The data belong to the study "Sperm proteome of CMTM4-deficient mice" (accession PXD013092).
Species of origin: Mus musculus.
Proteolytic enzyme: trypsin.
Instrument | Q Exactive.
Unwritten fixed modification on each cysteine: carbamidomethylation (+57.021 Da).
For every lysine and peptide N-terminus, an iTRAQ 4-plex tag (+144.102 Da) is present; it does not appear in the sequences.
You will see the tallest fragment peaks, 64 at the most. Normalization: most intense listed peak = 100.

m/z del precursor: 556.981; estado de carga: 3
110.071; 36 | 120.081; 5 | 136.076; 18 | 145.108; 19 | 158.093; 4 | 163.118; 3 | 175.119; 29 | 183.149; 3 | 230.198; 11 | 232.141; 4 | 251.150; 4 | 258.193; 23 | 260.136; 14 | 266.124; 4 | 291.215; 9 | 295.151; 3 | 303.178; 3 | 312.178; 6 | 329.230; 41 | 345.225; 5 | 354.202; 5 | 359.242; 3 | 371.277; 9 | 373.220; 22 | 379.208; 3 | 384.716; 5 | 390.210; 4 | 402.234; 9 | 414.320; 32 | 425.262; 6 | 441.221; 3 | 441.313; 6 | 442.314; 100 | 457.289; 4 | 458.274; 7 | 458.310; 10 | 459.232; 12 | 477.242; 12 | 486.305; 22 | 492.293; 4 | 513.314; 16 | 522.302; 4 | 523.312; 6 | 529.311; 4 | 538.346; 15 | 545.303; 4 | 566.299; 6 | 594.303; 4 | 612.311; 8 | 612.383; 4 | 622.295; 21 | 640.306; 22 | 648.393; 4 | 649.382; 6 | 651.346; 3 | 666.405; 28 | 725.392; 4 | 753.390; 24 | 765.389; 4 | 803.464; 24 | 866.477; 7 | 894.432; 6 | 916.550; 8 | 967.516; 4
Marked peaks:
mz,ion
175.119,y1 +R
312.178,y2 +H
425.262,y3 +I
538.346,y4 +L
666.405,y5 +Q
803.464,y6 +H
402.234,y6 2+
916.550,y7 +L
232.141,b1 +S
303.178,b2 +A
390.210,b3 +S
477.242,b4 +S
640.306,b5 +Y
753.390,b6 +L
866.477,b7 +L
566.299,b9 2+ +HQ
158.093,y1-NH3
295.151,y2-NH3
649.382,y5-NH3
459.232,b4-H2O
622.295,b5-H2O
612.311,a5
725.392,a6
251.150,int LH
266.124,int HQ
379.208,int LHQ
492.293,int LLHQ
110.071,imm H
136.076,imm Y
145.108,cleaved tag
Potential peptides:
1. SASSYLLHQLIHR | confident, 99%
Intensity explained: 47%
Backbone bonds with an ion: 12 of 12
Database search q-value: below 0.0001
From protein: Leucine-rich repeat and guanylate kinase domain-containing protein (Lrguk, Q9D5S7)
Residues: 57-69
Organism: Mus musculus
Residues the ladder does not order: none